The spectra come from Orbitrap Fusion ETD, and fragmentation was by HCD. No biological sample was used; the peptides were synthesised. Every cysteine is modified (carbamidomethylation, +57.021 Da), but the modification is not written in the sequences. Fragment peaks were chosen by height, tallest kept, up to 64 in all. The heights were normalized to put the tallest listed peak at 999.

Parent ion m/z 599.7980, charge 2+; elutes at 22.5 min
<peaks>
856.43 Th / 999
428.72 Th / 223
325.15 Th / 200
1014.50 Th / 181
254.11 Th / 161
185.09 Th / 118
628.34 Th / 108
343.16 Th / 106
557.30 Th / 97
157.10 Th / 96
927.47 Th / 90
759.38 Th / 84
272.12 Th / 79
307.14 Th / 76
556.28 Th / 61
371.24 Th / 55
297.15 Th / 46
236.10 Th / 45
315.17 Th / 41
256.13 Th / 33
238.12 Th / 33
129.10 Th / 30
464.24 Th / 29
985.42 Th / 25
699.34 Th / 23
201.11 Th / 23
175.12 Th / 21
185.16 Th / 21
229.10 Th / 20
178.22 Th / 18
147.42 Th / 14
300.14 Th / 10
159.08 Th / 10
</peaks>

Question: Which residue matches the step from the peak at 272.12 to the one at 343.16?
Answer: The separation is 71.04, consistent with alanine (A) at residue mass 71.04.

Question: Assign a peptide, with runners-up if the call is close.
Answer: SPSAPMAGEPVR
Certainty: near certain, 99%

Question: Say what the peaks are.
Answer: 157.10 (a2); 159.08 (internal SA); 175.12 (y1); 185.09 (b2); 201.11 (internal PM-CO); 229.10 (internal PM); 238.12 (internal PSA-H2O); 254.11 (b3-H2O); 256.13 (internal PSA); 272.12 (b3); 300.14 (internal APM); 315.17 (a4); 325.15 (b4-H2O); 343.16 (b4); 371.24 (y3); 428.72 (y8++); 464.24 (y9++); 556.28 (y11++); 557.30 (y5); 628.34 (y6); 759.38 (y7); 856.43 (y8); 927.47 (y9); 1014.50 (y10)

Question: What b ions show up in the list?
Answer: b2, b3 and b4.

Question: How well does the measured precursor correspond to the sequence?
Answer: Calculated m/z 599.7979 implies an error of +0.2 ppm.

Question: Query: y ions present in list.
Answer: y1, y3, y5, y6, y7, y8, y9, y10 and y11.